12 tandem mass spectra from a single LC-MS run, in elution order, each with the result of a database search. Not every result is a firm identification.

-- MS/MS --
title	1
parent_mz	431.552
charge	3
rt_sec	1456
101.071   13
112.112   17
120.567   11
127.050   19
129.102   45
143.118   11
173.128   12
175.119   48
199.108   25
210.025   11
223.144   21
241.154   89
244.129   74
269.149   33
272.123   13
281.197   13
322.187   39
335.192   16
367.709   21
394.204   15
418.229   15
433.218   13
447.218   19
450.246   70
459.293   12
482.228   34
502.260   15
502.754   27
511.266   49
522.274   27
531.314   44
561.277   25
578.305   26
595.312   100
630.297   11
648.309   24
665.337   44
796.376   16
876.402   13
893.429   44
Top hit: (cam)-DVKPMSQQFR
Posterior probability: 0.70
Alternatives: another sequence or form, 0.30
Assigned peaks:
ion	m/z
imm(Q)	101.071
y1+	175.119
a2+	244.129
b2+	272.123
y2+	322.187
y3-NH3+	433.218
y7++	447.218
y3+	450.246
y8-H2O++	502.260
y8-NH3++	502.754
y8++	511.266
y4-NH3+	561.277
y4+	578.305
y5-NH3+	648.309
y5+	665.337
y6+	796.376
y7-NH3+	876.402
y7+	893.429

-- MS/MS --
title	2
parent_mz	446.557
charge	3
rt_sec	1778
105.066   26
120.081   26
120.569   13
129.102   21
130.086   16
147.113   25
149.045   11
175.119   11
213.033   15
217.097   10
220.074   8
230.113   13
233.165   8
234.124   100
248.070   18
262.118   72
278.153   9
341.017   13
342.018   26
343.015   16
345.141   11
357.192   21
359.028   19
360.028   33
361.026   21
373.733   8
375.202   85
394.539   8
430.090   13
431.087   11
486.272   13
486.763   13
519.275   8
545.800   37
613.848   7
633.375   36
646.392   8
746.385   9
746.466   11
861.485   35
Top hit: SC(cam)TQDLGK(cam)LMK
Posterior probability: 0.70
Alternatives: another sequence or form, 0.30
Assigned peaks:
ion	m/z
y1-H2O+	129.102
y1-NH3+	130.086
y1+	147.113
a2+	220.074
b2+	248.070
y2+	278.153
internal TQD	345.141
y6++	373.733
y8-H2O++	486.272
y8-NH3++	486.763
y9++	545.800
y5+	633.375
y6+	746.466
y7+	861.485

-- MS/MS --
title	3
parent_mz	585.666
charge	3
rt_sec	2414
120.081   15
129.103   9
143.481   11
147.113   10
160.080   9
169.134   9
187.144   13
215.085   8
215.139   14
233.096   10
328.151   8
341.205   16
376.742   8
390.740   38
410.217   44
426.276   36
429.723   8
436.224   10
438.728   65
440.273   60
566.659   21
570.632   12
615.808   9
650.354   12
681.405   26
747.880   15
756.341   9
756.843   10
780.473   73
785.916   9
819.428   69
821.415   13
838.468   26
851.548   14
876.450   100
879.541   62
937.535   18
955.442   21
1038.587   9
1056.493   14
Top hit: KIRPADVVPETIM(cam)TK
Posterior probability: 0.40
Alternatives: another sequence or form, 0.60
Assigned peaks:
ion	m/z
y1-H2O+	129.103
y1+	147.113
internal TI-CO	187.144
internal TI	215.139
internal PET	328.151
b6++	341.205
b7++	390.740
y7-H2O++	429.723
y3+	436.224
y7++	438.728
b8++	440.273
y5+	650.354
b6+	681.405
b7+	780.473
a8+	851.548
y7+	876.450
b8+	879.541

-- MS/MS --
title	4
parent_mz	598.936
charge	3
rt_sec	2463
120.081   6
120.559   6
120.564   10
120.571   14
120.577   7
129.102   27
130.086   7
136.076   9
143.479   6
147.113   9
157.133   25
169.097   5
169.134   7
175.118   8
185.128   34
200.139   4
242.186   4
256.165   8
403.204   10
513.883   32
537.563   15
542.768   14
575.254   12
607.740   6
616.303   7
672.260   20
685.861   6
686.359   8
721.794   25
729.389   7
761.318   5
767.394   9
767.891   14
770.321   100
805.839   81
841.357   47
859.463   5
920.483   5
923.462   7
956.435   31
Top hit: LAAPVEVEEMEGDNNR with a sodium ion in place of a proton (+21.982 Da) (unlocalised)
Posterior probability: 0.90
Alternatives: n/a
Assigned peaks:
ion	m/z
a2+	157.133
internal AP	169.097
y1+	175.118
b2+	185.128
b3+	256.165
y3+	403.204
y13+++	513.883
y14+++	537.563
y5+	575.254
y10++	607.740
y11++	672.260
y12++	721.794
y13-H2O++	761.318
y13++	770.321
y14++	805.839
y15++	841.357

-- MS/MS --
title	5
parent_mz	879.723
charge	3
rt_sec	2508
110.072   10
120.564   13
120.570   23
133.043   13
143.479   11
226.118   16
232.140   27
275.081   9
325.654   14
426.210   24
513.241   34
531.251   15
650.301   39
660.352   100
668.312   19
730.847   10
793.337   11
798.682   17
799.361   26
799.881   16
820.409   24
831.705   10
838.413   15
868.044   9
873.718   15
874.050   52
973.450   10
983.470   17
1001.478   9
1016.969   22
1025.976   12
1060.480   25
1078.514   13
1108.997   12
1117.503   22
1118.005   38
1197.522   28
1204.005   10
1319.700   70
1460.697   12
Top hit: no reliable match

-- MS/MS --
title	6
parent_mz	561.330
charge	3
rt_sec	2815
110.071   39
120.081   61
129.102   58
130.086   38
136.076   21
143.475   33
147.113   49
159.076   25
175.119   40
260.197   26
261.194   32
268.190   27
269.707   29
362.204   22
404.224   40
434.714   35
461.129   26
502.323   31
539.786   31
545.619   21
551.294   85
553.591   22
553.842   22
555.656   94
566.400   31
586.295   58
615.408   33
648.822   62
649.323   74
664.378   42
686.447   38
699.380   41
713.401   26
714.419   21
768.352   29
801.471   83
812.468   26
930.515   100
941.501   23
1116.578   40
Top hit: KKPLVE(cam)EDALEILK
Posterior probability: 0.80
Alternatives: KKPLVEE(cam)DALEILK, 0.05; another sequence or form, 0.15
Assigned peaks for the leading candidate:
ion	m/z
b2++	129.102
y1-NH3+	130.086
y1+	147.113
y2+	260.197
y4+	502.323
prec-NH3+++	555.656
b5+	566.400
y5+	615.408
y6+	686.447
y12++	713.401
y7+	801.471
y8+	930.515
y9+	1116.578

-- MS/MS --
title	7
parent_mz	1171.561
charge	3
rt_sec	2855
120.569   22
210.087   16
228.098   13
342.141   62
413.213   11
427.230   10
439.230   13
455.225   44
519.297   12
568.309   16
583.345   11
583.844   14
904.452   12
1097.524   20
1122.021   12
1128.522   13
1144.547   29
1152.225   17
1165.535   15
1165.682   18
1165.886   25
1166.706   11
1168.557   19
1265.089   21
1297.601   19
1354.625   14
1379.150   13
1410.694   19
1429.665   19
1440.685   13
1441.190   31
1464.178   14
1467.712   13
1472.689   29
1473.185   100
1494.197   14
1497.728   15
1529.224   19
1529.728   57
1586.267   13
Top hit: unidentified

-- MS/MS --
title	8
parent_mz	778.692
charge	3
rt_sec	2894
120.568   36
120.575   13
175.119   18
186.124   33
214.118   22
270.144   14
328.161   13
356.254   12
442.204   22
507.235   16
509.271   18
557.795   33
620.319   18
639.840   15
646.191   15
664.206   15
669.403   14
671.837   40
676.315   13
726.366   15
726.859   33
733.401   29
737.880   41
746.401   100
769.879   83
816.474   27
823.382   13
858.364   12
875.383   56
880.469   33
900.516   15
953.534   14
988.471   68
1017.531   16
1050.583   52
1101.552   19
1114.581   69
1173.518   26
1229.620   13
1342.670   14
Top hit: (carb)-VQLTQM(ox)DDDQLLENEQEAR
Posterior probability: 0.30
Alternatives: another sequence or form, 0.70
Assigned peaks:
ion	m/z
y1+	175.119
b7-NH3+	858.364
b7+	875.383
y8+	988.471
y9+	1101.552
y10+	1229.620

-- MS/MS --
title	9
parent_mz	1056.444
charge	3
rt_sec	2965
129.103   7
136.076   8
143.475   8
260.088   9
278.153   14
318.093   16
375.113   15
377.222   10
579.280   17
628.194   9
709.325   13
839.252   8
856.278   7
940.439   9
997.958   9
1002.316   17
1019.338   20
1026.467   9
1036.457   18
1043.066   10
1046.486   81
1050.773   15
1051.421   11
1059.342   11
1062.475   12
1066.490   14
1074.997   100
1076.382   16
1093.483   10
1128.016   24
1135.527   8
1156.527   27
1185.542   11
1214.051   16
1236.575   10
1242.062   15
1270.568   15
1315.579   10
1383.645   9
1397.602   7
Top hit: SDDYM(ox)NNYPGDRPAD(cam)FTVNDEVSDVMK
Posterior probability: 0.60
Alternatives: SDDYM(ox)NNYPGD(cam)RPADFTVNDEVSDVMK, 0.10; another sequence or form, 0.30
Assigned peaks for the leading candidate:
ion	m/z
y1-H2O+	129.103
imm(Y)	136.076
y2+	278.153
b3+	318.093
y3+	377.222
y5+	579.280
b5+	628.194
b7-NH3+	839.252
b7+	856.278
y16++	940.439
y17++	997.958
b8-NH3+	1002.316
b8+	1019.338
y18++	1026.467
y9+	1036.457
prec-NH3+++	1050.773
y19-NH3++	1066.490
y19++	1074.997
y10+	1135.527
y20++	1156.527
y11+	1236.575
y22++	1270.568
y12+	1383.645

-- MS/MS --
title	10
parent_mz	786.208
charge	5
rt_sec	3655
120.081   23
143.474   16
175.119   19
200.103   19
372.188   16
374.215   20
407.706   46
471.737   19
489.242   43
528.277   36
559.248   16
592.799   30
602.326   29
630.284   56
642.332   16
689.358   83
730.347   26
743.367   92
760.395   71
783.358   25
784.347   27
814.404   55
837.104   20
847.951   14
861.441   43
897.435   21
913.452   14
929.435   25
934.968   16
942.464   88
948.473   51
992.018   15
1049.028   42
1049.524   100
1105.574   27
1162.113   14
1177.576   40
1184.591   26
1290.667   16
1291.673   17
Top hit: RSEADALAQLEVGEDVKGIDIINAQLQTSTASIDAQR as its M+1 isotope
Posterior probability: 0.95
Alternatives: n/a
Bonds covered: 23 of 36; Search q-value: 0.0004
Assigned peaks:
ion	m/z
y1+	175.119
internal AQ	200.103
b7++	372.188
y3+	374.215
b8++	407.706
b9++	471.737
y4+	489.242
b10++	528.277
b5+	559.248
b11++	592.799
y5+	602.326
b6+	630.284
b12++	642.332
y6+	689.358
b7+	743.367
y7+	760.395
b8+	814.404
y8+	861.441
b18++	934.968
b9+	942.464
y9+	948.473
b20++	1049.028
y10+	1049.524
b21++	1105.574
b22++	1162.113
y11+	1177.576
b11+	1184.591
y12+	1290.667
y12+ 13C	1291.673

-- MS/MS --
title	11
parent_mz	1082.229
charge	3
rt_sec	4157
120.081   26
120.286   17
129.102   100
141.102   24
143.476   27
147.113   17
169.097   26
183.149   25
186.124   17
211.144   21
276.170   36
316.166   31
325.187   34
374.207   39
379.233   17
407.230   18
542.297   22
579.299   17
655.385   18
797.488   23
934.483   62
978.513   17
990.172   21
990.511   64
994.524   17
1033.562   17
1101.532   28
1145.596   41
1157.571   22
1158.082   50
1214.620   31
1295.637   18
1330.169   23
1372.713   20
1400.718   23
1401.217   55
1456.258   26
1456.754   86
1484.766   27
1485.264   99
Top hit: unidentified

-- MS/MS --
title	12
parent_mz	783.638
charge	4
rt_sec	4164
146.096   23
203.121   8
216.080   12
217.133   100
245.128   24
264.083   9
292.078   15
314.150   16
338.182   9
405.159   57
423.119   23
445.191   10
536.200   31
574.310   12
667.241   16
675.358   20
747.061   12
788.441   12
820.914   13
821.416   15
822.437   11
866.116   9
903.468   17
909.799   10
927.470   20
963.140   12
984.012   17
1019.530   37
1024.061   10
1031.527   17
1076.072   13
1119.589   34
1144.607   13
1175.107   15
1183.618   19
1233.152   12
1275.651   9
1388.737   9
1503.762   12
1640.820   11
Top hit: (+26)-AFC(cam)MMVQSLAINVHDLMLQDITHVYR
Posterior probability: 0.90
Alternatives: n/a
Bonds covered: 21 of 25; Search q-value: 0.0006
Assigned peaks:
ion	m/z
a2+	217.133
b2+	245.128
internal C(cam)M-CO	264.083
internal C(cam)M	292.078
y2+	338.182
b3+	405.159
internal C(cam)MM	423.119
b4+	536.200
y4+	574.310
b5+	667.241
y5+	675.358
y6+	788.441
y13++	820.914
y13++ 13C	821.416
y21+++	822.437
y22+++	866.116
y7+	903.468
y23+++	909.799
y15++	927.470
y24+++	963.140
y16++	984.012
y17++	1019.530
y8+	1031.527
y18++	1076.072
y19++	1119.589
y9+	1144.607
y20-NH3++	1175.107
y20++	1183.618
y21++	1233.152
y10+	1275.651
y11+	1388.737
y12+	1503.762
y13+	1640.820

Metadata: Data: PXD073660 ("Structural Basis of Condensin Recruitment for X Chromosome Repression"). Sample source (organism): Caenorhabditis elegans. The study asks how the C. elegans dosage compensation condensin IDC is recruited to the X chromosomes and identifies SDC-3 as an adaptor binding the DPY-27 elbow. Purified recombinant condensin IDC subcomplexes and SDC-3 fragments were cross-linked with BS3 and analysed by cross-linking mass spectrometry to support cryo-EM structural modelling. Digestion of the proteins employed trypsin. Mass spectrometer used: Orbitrap Ascend.